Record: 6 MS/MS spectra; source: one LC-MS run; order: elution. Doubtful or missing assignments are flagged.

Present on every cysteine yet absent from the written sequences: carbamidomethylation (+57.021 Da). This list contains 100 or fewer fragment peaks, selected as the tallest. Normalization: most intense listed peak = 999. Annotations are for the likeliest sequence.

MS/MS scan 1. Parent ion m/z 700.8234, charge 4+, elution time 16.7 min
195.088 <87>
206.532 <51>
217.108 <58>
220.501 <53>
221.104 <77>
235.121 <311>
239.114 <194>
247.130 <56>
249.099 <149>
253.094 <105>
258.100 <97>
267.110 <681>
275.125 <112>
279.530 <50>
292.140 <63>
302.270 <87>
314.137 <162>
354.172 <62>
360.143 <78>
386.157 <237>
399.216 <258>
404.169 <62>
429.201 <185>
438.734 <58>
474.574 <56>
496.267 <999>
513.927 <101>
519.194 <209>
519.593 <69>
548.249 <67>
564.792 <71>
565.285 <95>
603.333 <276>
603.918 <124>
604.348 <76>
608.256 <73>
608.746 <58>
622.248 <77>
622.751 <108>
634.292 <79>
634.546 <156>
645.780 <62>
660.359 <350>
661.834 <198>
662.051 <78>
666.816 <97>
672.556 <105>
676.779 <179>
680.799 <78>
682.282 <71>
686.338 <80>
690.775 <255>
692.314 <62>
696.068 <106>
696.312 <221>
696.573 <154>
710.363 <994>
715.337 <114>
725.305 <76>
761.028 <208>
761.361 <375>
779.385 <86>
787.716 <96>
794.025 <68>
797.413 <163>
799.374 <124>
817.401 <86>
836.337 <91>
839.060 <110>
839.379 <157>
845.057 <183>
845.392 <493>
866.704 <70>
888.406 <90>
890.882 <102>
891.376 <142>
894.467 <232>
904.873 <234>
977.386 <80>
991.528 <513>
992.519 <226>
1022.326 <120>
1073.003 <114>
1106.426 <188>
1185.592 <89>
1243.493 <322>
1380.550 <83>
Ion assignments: 603.333 (y5) | 660.359 (y6) | 797.413 (y7) | 399.216 (y7(2+)) | 894.467 (y8) | 991.528 (y9) | 496.267 (y9(2+)) | 564.792 (y10(2+)) | 1185.592 (y11) | 661.834 (y12(2+)) | 710.363 (y13(2+)) | 519.593 (y14(3+)) | 565.285 (y15(3+)) | 686.338 (y18(3+)) | 715.337 (y19(3+)) | 761.028 (y20(3+)) | 799.374 (y21(3+)) | 845.057 (y22(3+)) | 267.110 (b2) | 404.169 (b3) | 519.194 (b4) | 977.386 (b8) | 1106.426 (b9) | 1243.493 (b10) | 622.248 (b10(2+)) | 1380.550 (b11) | 690.775 (b11(2+)) | 836.337 (b14(2+)) | 904.873 (b15(2+)) | 249.099 (b2-18) | 386.157 (b3-18) | 239.114 (a2) | 696.068 (parent-18(4+)) | 696.312 (parent-17(4+)) | 195.088 (internal-HG) | 235.121 (internal-HP) | 247.130 (internal-HH-28) | 253.094 (internal-HN[+0.9840]) | 275.125 (internal-HH) | 292.140 (internal-PHG) | 429.201 (internal-HPHG) | 622.751 (b10(2+) isotope) | 761.361 (y20(3+) isotope) | 845.392 (y22(3+) isotope)
Putative IDs:
1) HEHN[+0.9840]HSFSEHHPHGHPPHGPPPHR selected as M+1: 0.90
Explained intensity: 71%; Species: Equus caballus; Order not fixed by the main ion series: H1-E2, F7-S8, P20-R24

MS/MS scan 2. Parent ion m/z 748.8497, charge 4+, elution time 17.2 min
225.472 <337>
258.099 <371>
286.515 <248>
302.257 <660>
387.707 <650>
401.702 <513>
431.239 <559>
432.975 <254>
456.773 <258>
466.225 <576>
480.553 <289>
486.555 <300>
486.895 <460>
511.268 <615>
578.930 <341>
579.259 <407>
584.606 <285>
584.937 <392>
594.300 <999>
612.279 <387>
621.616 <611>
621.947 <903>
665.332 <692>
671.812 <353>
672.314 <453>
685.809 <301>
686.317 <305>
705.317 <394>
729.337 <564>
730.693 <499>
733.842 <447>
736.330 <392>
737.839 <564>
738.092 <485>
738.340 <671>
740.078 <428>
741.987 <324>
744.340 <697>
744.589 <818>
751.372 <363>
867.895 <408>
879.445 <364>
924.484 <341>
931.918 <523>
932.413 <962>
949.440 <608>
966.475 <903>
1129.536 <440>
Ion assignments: 431.239 (y3) | 594.300 (y4) | 511.268 (b5) | 665.332 (b7) | 401.702 (b8(2+)) | 466.225 (b9(2+)) | 685.809 (b14(2+)) | 729.337 (b15(2+)) | 486.555 (b15(3+)) | 867.895 (b17(2+)) | 578.930 (b17(3+)) | 931.918 (b18(2+)) | 621.616 (b18(3+)) | 949.440 (y15-18(2+)) | 579.259 (b17(3+) isotope) | 621.947 (b18(3+) isotope) | 686.317 (b14(2+) isotope) | 932.413 (b18(2+) isotope)
Putative IDs:
1) RPGAEPGHEGSTGHSYNQYSQRYQQR selected as M+2: 0.35
2) RPGAEPGHEGSTGHSYNQYSQ[+0.9840]RYQQR selected as M+1: 0.30
3) RPGAEPGHEGSTGHSYNQ[+0.9840]YSQRYQQR selected as M+1: 0.15
4) RPGAEPGHEGSTGHSYN[+0.9840]QYSQRYQQR selected as M+1: 0.10
The extra dalton could be deamidation or an isotope peak.

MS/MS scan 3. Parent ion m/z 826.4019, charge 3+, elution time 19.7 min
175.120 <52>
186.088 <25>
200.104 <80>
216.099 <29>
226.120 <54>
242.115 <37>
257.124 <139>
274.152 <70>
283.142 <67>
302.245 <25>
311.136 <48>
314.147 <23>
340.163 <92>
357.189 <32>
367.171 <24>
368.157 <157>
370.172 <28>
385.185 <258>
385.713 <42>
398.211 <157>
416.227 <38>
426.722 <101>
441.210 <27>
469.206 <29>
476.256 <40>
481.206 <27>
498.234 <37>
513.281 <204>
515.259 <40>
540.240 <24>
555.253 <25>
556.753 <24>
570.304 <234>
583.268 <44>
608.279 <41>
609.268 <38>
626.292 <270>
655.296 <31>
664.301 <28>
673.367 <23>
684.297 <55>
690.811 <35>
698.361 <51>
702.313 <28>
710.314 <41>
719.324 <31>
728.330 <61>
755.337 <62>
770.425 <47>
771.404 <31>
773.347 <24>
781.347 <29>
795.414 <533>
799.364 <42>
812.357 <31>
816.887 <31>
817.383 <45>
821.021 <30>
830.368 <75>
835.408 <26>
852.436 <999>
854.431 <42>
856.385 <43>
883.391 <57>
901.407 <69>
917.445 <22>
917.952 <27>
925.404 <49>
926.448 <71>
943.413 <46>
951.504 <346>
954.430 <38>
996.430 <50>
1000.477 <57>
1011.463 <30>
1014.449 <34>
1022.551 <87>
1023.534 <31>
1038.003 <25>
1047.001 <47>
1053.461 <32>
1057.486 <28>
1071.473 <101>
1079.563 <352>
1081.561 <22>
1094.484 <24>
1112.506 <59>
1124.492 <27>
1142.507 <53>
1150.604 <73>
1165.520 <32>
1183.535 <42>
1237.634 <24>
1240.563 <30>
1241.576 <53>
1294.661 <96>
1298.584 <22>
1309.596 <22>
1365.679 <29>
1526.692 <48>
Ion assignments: 175.120 (y1) | 416.227 (y4) | 513.281 (y5) | 570.304 (y6) | 698.361 (y7) | 795.414 (y8) | 398.211 (y8(2+)) | 852.436 (y9) | 426.722 (y9(2+)) | 951.504 (y10) | 476.256 (y10(2+)) | 1022.551 (y11) | 1079.563 (y12) | 1150.604 (y13) | 1237.634 (y14) | 1294.661 (y15) | 1365.679 (y16) | 926.448 (y22(2+)) | 1047.001 (y25(2+)) | 200.104 (b3) | 257.124 (b4) | 385.185 (b5) | 498.234 (b6) | 555.253 (b7) | 626.292 (b8) | 883.391 (b11) | 954.430 (b12) | 1011.463 (b13) | 1112.506 (b14) | 1183.535 (b15) | 1240.563 (b16) | 1526.692 (b20) | 835.408 (y9-17) | 917.445 (y22-18(2+)) | 917.952 (y22-17(2+)) | 1038.003 (y25-18(2+)) | 367.171 (b5-18) | 368.157 (b5-17) | 481.206 (b6-17) | 608.279 (b8-18) | 609.268 (b8-17) | 1094.484 (b14-18) | 1165.520 (b15-18) | 1309.596 (b17-18) | 357.189 (a5) | 186.088 (internal-GQ) | 216.099 (internal-GSA) | 226.120 (internal-PQ) | 242.115 (internal-QP[+15.9949]) | 283.142 (internal-GPQ) | 340.163 (internal-GPQG) | 370.172 (internal-AGQP[+15.9949])
Putative IDs:
1) GAAGQP[+15.9949]GAP[+15.9949]GSAGTAGSAGAVGPQGPP[+15.9949]GAR: 0.75

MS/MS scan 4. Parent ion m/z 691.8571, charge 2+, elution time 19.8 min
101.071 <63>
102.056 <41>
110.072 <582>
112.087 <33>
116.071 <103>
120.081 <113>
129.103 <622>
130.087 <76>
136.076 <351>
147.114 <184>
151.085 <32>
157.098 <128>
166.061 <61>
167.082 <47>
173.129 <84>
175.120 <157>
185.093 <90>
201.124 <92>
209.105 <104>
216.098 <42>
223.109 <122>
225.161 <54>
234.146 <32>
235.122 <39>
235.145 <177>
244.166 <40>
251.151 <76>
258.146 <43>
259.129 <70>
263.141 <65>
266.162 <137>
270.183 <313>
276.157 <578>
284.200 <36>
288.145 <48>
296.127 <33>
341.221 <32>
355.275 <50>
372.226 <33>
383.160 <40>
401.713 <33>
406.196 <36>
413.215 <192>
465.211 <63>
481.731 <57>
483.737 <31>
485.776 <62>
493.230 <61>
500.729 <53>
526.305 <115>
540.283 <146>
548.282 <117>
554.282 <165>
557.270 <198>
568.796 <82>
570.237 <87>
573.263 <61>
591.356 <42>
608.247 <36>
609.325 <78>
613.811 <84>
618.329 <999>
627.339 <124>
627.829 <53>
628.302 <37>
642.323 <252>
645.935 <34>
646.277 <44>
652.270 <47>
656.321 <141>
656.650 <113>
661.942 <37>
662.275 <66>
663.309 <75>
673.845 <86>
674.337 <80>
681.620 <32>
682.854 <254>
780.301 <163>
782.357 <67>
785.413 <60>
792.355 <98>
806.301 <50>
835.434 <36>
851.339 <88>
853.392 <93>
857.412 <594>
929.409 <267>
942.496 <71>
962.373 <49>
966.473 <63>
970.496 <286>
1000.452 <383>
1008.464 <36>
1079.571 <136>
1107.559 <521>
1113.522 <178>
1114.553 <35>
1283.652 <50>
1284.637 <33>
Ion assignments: 276.157 (y2) | 413.215 (y3) | 526.305 (y4) | 663.309 (y5) | 792.355 (y6) | 929.409 (y7) | 465.211 (y7(2+)) | 1000.452 (y8) | 500.729 (y8(2+)) | 1113.522 (y9) | 557.270 (y9(2+)) | 613.811 (y10(2+)) | 1283.652 (y11) | 642.323 (y11(2+)) | 157.098 (b2) | 270.183 (b3) | 591.356 (b6) | 857.412 (b8) | 970.496 (b9) | 1107.559 (b10) | 554.282 (b10(2+)) | 618.329 (b11(2+)) | 258.146 (y2-18) | 259.129 (y2-17) | 646.277 (y5-17) | 609.325 (b11-18(2+)) | 129.103 (a2) | 1079.571 (a10) | 682.854 (parent-18(2+)) | 209.105 (internal-AH) | 251.151 (internal-IH) | 266.162 (internal-HK) | 284.200 (internal-GLL) | 102.056 (immonium E) | 110.072 (immonium H)
Putative IDs:
1) VGLLAHEDIHKE with a sodium ion in place of a proton (+21.982 Da) (unlocalised): 0.90

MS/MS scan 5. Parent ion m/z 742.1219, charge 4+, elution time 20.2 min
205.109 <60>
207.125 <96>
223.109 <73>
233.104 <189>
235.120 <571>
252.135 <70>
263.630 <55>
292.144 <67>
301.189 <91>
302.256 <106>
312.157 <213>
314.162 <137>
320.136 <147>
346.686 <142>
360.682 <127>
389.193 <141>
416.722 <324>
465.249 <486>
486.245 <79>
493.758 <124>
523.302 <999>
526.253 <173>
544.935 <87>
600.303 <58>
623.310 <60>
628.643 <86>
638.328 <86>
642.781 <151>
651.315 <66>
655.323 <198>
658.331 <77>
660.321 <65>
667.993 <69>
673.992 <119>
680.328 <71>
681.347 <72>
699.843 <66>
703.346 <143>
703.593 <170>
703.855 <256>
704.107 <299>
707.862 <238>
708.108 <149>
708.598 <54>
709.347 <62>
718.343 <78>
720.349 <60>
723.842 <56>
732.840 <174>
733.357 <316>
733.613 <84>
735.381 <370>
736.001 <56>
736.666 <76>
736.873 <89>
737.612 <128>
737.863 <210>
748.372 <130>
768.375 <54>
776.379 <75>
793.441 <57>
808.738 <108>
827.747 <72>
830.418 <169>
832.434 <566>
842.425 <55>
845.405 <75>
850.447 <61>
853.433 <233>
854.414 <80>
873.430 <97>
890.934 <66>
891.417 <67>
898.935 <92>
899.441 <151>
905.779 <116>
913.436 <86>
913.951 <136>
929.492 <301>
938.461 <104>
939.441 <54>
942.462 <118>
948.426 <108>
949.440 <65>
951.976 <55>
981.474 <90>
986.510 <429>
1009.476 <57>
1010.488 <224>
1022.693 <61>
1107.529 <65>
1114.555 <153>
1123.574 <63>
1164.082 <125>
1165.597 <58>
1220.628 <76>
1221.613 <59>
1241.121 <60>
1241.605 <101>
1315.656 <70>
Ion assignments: 523.302 (y5) | 638.328 (y6) | 735.381 (y7) | 832.434 (y8) | 416.722 (y8(2+)) | 929.492 (y9) | 465.249 (y9(2+)) | 986.510 (y10) | 493.758 (y10(2+)) | 1123.574 (y11) | 1220.628 (y12) | 707.862 (y14(2+)) | 853.433 (y17(2+)) | 1010.488 (y20(2+)) | 673.992 (y20(3+)) | 235.120 (b2) | 526.253 (b5) | 263.630 (b5(2+)) | 623.310 (b6) | 312.157 (b6(2+)) | 720.349 (b7) | 360.682 (b7(2+)) | 776.379 (b15(2+)) | 873.430 (b17(2+)) | 718.343 (y7-17) | 1114.555 (y22-18(2+)) | 314.162 (b3-18) | 981.474 (b19-18(2+)) | 1241.605 (b25-18(2+)) | 207.125 (a2) | 737.612 (parent-18(4+)) | 737.863 (parent-17(4+)) | 252.135 (internal-GPP) | 292.144 (internal-PHG) | 389.193 (internal-PPHG) | 486.245 (internal-PPHGP)
Putative IDs:
1) HPPHGPPP[+15.9949]LGPCPHGPPPHGPPPDGPPPR: 0.45
2) HPPHGPP[+15.9949]PLGPCPHGPPPHGPPPDGPPPR: 0.20
The fragments leave the site open.

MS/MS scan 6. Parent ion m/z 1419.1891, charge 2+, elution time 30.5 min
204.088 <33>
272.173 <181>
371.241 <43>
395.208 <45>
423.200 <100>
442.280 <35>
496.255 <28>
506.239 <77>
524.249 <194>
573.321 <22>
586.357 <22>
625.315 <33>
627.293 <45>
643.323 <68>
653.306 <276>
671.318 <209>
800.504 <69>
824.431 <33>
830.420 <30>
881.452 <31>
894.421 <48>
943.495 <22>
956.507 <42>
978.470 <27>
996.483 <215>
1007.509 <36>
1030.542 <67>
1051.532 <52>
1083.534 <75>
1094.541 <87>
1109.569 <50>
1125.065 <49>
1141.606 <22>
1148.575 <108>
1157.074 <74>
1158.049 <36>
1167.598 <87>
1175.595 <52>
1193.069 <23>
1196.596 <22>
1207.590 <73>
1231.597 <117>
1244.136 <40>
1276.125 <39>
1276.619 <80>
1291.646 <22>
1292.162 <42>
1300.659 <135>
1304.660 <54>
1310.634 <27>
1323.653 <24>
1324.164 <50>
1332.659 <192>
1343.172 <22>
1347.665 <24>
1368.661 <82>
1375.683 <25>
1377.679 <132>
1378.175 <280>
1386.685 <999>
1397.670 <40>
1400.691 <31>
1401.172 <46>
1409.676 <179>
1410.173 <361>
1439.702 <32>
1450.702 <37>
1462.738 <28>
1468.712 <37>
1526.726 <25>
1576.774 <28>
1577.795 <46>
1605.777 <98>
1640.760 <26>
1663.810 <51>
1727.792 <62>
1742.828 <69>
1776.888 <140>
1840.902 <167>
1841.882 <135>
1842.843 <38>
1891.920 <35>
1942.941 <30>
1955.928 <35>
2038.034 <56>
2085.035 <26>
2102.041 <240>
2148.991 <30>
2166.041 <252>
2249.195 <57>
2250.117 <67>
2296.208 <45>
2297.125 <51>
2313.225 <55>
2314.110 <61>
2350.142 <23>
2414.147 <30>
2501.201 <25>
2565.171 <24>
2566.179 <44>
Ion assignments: 272.173 (y2) | 371.241 (y3) | 442.280 (y4) | 573.321 (y5) | 894.421 (y8) | 1007.509 (y9) | 1094.541 (y10) | 1231.597 (y11) | 1368.661 (y12) | 1439.702 (y13) | 1526.726 (y14) | 1640.760 (y15) | 1727.792 (y16) | 1840.902 (y17) | 1955.928 (y18) | 978.470 (y18(2+)) | 2166.041 (y20) | 1083.534 (y20(2+)) | 1157.074 (y21(2+)) | 2414.147 (y22) | 1207.590 (y22(2+)) | 1276.125 (y23(2+)) | 1332.659 (y24(2+)) | 423.200 (b4) | 524.249 (b5) | 671.318 (b6) | 881.452 (b8) | 996.483 (b9) | 1109.569 (b10) | 1196.596 (b11) | 1310.634 (b12) | 1397.670 (b13) | 1468.712 (b14) | 1605.777 (b15) | 1742.828 (b16) | 1942.941 (b18) | 2565.171 (b24) | 830.420 (y8-64) | 1030.542 (y10-64) | 1167.598 (y11-64) | 1304.660 (y12-64) | 1462.738 (y14-64) | 1576.774 (y15-64) | 1663.810 (y16-64) | 1776.888 (y17-64) | 1891.920 (y18-64) | 2102.041 (y20-64) | 2148.991 (y20-17) | 1051.532 (y20-64(2+)) | 1125.065 (y21-64(2+)) | 1175.595 (y22-64(2+)) | 1300.659 (y24-64(2+)) | 1323.653 (y24-18(2+)) | 1324.164 (y24-17(2+)) | 506.239 (b5-18) | 653.306 (b6-18) | 1450.702 (b14-18) | 2501.201 (b24-64) | 395.208 (a4) | 496.255 (a5) | 643.323 (a6) | 1386.685 (parent-64(2+)) | 1409.676 (parent-18(2+)) | 1410.173 (parent-17(2+)) | 1276.619 (y23(2+) isotope) | 2566.179 (b24 isotope)
Putative IDs:
1) GDIHTFPLDLSNSAHHSLSSM[+15.9949]MAVPR selected as M+1: 0.95
Explained intensity: 78%; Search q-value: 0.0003; Species: Equus caballus; Order not fixed by the main ion series: G1-D2, P7-L8, S19-M21, P25-R26

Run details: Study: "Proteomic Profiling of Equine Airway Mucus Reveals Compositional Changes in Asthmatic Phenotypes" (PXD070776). The sample was sourced from Equus caballus. Recorded for this sample: material: airway mucus from bronchoalveolar lavage fluid; extract: Alcian Blue precipitated mucus pellet, FASP tryptic digest. The enzyme used for digestion was trypsin. These are HCD spectra acquired on Q Exactive HF.